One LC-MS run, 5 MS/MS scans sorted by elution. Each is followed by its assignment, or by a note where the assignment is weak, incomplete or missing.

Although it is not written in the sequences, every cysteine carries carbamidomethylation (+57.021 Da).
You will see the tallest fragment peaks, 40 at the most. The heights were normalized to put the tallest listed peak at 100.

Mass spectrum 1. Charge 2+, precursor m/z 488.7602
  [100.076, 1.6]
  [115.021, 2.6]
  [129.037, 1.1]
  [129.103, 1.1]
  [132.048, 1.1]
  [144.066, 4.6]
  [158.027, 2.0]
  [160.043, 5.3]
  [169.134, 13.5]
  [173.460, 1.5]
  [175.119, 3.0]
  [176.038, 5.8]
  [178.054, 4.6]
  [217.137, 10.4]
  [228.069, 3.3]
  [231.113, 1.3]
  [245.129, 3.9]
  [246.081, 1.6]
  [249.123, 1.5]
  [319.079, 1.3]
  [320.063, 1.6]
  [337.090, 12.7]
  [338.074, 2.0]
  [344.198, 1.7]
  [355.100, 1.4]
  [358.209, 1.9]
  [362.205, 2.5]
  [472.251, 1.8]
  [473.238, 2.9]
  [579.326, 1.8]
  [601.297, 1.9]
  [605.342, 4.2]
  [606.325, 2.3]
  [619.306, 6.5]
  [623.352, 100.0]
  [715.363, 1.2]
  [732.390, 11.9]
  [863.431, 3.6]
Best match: unknown

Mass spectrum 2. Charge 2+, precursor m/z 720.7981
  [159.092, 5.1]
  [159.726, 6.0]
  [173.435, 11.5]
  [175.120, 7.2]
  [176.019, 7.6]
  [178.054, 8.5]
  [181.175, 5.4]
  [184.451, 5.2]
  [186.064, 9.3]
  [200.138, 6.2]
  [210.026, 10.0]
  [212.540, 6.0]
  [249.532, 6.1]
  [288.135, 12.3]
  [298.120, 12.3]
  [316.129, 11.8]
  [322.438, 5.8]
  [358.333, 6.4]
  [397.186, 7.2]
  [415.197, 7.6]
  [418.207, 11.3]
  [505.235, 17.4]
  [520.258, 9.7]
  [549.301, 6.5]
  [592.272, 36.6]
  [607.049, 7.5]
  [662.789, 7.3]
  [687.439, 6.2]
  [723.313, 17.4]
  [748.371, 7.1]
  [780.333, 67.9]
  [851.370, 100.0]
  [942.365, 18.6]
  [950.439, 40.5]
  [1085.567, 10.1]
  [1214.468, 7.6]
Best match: unidentified

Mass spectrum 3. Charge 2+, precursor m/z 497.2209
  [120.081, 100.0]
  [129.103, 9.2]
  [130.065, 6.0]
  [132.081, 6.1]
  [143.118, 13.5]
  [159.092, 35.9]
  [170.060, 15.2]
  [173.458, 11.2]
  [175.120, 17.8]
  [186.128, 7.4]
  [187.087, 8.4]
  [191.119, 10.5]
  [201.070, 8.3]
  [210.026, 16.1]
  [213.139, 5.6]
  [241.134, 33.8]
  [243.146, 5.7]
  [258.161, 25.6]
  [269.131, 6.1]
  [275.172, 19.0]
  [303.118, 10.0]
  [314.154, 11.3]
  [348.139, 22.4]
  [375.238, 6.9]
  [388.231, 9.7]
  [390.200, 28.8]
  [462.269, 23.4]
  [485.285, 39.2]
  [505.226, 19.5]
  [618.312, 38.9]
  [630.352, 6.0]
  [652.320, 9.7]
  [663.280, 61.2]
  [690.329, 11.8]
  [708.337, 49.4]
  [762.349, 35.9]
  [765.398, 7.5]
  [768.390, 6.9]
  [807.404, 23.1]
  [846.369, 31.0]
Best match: no reliable match

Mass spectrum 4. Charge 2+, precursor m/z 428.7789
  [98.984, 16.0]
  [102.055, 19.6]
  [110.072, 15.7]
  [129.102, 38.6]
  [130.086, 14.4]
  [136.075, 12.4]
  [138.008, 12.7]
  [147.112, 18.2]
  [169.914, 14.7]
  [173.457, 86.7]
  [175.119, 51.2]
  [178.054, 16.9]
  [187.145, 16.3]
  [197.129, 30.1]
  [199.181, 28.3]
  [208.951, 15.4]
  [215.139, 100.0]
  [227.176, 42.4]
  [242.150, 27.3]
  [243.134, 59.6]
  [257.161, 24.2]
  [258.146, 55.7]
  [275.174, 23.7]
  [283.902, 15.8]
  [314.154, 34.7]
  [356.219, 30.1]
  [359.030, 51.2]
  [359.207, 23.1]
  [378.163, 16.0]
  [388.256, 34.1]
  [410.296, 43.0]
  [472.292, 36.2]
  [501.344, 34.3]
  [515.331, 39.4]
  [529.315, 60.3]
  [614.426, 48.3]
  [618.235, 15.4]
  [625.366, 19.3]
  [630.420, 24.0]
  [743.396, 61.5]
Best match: LEILLQK [85%]
Mods: none; Precursor error: +0.3 ppm
Labelled peaks: 147.112 is y1 | 275.174 is y2 | 388.256 is y3 | 501.344 is y4 | 614.426 is y5 | 243.134 is b2 | 356.219 is b3 | 129.102 is y1-H2O | 130.086 is y1-NH3 | 257.161 is y2-H2O | 258.146 is y2-NH3 | 215.139 is a2 | 102.055 is imm. E

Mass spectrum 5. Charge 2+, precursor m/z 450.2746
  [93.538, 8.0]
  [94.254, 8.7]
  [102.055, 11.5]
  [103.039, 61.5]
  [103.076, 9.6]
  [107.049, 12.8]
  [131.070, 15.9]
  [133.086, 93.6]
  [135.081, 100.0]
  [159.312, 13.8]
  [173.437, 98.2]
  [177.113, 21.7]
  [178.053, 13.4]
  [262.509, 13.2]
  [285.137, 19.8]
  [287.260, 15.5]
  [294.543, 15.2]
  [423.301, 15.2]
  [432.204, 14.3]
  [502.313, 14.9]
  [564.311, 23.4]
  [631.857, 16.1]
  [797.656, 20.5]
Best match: TKAPKQAR [55%]
Labelled peaks: 502.313 is y4

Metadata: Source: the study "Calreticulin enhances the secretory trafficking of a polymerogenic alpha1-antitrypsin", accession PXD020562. The sample was taken from Homo sapiens. Sample conditions: strain: Huh7.5; material: hepatoma cells; treatment: transfected with eYFP-ATZ; extract: GFP-Trap pull-down of eYFP-ATZ. Digestion: trypsin. Tandem mass spectra were obtained by HCD.